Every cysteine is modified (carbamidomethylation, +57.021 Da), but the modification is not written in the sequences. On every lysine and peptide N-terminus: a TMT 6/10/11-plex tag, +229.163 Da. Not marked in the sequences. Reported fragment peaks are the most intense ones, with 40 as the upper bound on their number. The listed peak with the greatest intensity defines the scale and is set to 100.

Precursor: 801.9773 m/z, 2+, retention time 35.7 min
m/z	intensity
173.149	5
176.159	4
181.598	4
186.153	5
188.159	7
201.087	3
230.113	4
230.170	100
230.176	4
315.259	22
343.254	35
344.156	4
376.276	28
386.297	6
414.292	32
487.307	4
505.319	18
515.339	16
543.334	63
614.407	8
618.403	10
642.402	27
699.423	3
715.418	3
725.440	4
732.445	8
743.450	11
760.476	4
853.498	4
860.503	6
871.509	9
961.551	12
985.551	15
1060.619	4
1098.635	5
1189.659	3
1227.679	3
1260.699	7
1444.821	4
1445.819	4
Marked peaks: y1 (376.28) | y2 (505.32) | y3 (618.40) | y4 (732.45) | y5 (860.50) | y6 (961.55) | y7 (1060.62) | y8 (1189.66) | y9 (1260.70) | b1 (343.25) | b2 (414.29) | b3 (543.33) | b4 (642.40) | b5 (743.45) | b6 (871.51) | b7 (985.55) | b8 (1098.64) | b9 (1227.68) | y2-18 (487.31) | y4-17 (715.42) | b5-18 (725.44) | b6-18 (853.50) | a1 (315.26) | a2 (386.30) | a3 (515.34) | a4 (614.41) | internal-AE (201.09) | internal-TQ (230.11) | internal-TQN (344.16) | intact tag (230.17)
Possible peptides: {"LAEVTQNIEK": "99%"}
From protein: Formin-binding protein 1 (Fnbp1, Q8R511)
Position in protein: 457-466
Species: Rattus norvegicus

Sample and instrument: Species of origin: Rattus norvegicus. The sample: material: whole brain. Proteolysis was carried out with trypsin. Spectra from Orbitrap Fusion, fragmentation method HCD.